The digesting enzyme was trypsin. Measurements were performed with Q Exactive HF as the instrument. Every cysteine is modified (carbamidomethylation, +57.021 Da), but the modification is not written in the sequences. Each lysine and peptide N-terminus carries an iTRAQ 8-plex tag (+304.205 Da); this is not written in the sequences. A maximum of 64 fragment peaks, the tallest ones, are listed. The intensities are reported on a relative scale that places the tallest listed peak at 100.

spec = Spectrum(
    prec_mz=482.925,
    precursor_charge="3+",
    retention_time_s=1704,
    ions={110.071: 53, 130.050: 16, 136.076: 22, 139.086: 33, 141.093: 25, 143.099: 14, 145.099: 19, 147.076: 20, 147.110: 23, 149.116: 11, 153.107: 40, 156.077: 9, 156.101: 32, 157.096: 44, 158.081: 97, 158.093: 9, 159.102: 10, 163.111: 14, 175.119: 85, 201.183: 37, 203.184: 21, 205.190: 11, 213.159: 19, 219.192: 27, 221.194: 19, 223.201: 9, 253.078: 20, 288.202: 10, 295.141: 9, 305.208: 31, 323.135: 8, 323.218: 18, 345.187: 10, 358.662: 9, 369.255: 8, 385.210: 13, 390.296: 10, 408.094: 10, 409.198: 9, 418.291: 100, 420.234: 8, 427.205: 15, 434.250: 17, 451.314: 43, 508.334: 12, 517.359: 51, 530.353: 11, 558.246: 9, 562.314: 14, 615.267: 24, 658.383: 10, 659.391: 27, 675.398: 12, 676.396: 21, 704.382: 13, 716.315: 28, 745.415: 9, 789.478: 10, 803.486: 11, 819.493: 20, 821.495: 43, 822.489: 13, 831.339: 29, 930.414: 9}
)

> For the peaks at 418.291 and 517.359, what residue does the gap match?
The residue mass of valine (V) is 99.068, which matches the gap of 99.068.

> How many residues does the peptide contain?
Length: 10 residues.

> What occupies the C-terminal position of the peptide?
The residue is arginine (R).

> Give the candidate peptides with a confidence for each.
LVVDTGMHDR
Reliability: 0.99

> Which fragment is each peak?
mz,ion
110.071,Imm-H
158.093,y(1)-17
175.119,y(1)
358.662,y(6)^2+
390.296,a(1)
409.198,y(3)-18
418.291,b(1)
427.205,y(3)
517.359,b(2)
558.246,y(4)
615.267,y(5)
716.315,y(6)
831.339,y(7)
930.414,y(8)

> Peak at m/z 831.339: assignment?
The signal at m/z 831.339 corresponds to y(7), namely the last 7 residues (DTGMHDR), charge 1+.

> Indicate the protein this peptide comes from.
DUF885 domain-containing protein (C7M84_006195, A0A423TFI1), residues 536 to 545.

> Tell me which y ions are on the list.
y1, y3, y4, y5, y6, y7 and y8.